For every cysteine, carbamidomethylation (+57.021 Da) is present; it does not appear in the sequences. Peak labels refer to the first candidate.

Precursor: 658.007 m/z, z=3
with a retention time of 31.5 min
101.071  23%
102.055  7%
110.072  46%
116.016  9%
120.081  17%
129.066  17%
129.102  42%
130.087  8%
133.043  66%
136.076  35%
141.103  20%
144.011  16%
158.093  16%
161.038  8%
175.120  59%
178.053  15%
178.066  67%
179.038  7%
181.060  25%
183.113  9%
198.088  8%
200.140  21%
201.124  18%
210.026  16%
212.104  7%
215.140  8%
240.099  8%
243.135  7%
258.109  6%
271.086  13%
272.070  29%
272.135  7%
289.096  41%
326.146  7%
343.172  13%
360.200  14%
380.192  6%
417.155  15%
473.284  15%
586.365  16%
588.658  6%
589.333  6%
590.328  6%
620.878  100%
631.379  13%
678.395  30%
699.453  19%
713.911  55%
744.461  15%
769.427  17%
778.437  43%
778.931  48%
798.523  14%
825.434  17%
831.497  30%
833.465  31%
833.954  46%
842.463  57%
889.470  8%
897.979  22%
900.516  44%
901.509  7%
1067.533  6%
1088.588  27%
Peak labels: {"y1+": 175.12, "y3+": 360.20, "y4+": 473.28, "y5+": 586.37, "y6+": 699.45, "y7+": 798.52, "y11++": 620.88, "y12++": 678.40, "y13++": 713.91, "y14++": 778.44, "y15++": 842.46, "b2+": 289.10, "b3+": 417.16, "y1-NH3+": 158.09, "y2-NH3+": 272.14, "y3-NH3+": 343.17, "y14-H2O++": 769.43, "y15-H2O++": 833.47, "y15-NH3++": 833.95, "y16-NH3++": 897.98, "b2-H2O+": 271.09, "b2-NH3+": 272.07, "a1+": 133.04, "internal QE-H2O": 240.10, "internal QE": 258.11, "immonium Q": 101.07, "immonium E": 102.06}
Top hit: CQQEADATNRVILLANR
Assignment confidence: almost certain
Modified residues: only the fixed ones
Formula: C80H138N28O28S
Share of listed intensity explained: 54%
Backbone bonds with an ion: 11 of 16
Protein: Dynein axonemal heavy chain 17 (DNAH17, Q9UFH2)
Taxon: Homo sapiens
Observed mass: 1970.999 Da

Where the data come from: The sample under study is from Homo sapiens. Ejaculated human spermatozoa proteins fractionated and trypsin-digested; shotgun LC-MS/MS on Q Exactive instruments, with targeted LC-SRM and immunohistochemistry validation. Conditions of this sample: material: ejaculated spermatozoa. The protein sample was treated with trypsin for digestion. How were the ions fragmented? By HCD.